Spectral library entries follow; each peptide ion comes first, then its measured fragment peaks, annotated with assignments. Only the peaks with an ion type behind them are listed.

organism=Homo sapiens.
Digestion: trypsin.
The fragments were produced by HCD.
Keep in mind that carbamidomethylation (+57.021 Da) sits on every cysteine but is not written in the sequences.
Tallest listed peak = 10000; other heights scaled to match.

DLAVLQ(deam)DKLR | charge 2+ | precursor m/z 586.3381
(143.118 678) [AV-CO internal]
(171.113 501) [AV internal]
(175.120 1317) [y1]
(185.129 253) [LA internal]
(185.166 538) [VL-CO internal]
(201.124 6675) [a2]
(213.161 432) [VL internal]
(215.140 747) [LQ(deam)-CO internal]
(229.119 6870) [b2]
(243.134 373) [LQ(deam) internal]
(284.198 392) [LAV internal]
(288.204 718) [y2]
(300.156 10000) [b3]
(371.230 814) [a4]
(387.230 633) [y6 2+]
(399.225 2620) [b4]
(413.241 258) [AVLQ(deam) internal]
(416.299 2532) [y3]
(436.765 1349) [y7 2+]
(472.284 2417) [y8 2+]
(512.310 526) [b5]
(528.826 578) [y9 2+]
(531.327 1897) [y4]
(577.336 271) [parent-H2O 2+]
(577.832 385) [parent-NH3 2+]
(642.357 237) [y5-H2O]
(660.369 4480) [y5]
(773.454 9355) [y6]
(872.522 3545) [y7]
(943.561 2900) [y8]
Chance of being right: 0.99